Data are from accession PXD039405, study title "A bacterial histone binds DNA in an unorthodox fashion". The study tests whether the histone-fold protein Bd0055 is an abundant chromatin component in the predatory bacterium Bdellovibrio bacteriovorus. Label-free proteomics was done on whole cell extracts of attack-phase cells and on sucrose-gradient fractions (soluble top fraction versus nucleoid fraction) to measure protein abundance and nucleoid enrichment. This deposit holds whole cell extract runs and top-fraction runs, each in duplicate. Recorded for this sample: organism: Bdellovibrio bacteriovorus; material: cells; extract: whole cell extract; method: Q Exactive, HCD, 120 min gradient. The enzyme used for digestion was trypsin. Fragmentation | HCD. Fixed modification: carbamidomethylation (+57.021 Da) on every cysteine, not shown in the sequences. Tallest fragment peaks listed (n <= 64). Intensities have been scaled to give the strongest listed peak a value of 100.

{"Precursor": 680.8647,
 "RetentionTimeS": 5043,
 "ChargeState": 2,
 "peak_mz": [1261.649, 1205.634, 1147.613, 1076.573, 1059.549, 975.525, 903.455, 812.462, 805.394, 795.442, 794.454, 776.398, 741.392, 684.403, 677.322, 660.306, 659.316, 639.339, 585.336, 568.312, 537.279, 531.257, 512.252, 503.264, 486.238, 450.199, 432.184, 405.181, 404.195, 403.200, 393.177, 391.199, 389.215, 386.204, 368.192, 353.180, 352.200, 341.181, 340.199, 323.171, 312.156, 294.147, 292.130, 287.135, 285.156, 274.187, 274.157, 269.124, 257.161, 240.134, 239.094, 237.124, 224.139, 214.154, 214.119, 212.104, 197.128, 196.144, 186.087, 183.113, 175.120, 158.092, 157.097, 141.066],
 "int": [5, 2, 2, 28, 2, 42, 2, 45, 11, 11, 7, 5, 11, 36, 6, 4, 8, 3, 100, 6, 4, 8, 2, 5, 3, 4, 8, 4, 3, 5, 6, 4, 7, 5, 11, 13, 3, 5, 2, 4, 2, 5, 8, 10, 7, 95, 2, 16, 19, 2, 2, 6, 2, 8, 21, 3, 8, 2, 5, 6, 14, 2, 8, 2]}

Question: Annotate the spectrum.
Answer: y1+ +R at 175.120; y2+ +V at 274.187; y3+ +D at 389.215; y5+ +PV at 585.336; y6+ +V at 684.403; y7+ +Q at 812.462; y8+ +Y at 975.525; y9+ +T at 1076.573; y10+ +A at 1147.613; y12+ +GG at 1261.649; b2+ +VG at 157.097; b3+ +G at 214.119; b4+ +A at 285.156; b5+ +T at 386.204; b7+ +YQ at 677.322; b8+ +V at 776.398; y1-NH3+ at 158.092; y2-NH3+ at 257.161; y5-NH3+ at 568.312; y7-H2O+ at 794.454; y7-NH3+ at 795.442; y9-NH3+ at 1059.549; b5-H2O+ at 368.192; b6-H2O+ at 531.257; b7-H2O+ at 659.316; internal-GGA at 186.087; internal-VP at 197.128; internal-GGAT at 287.135; internal-YQ at 292.130; internal-PVD at 312.156; internal-YQV at 391.199; internal-TYQ at 393.177

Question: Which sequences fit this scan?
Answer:
1. VGGATYQVPVDVR	confident, 99%

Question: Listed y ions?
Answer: y1, y2, y3, y5, y6, y7, y8, y9, y10 and y12.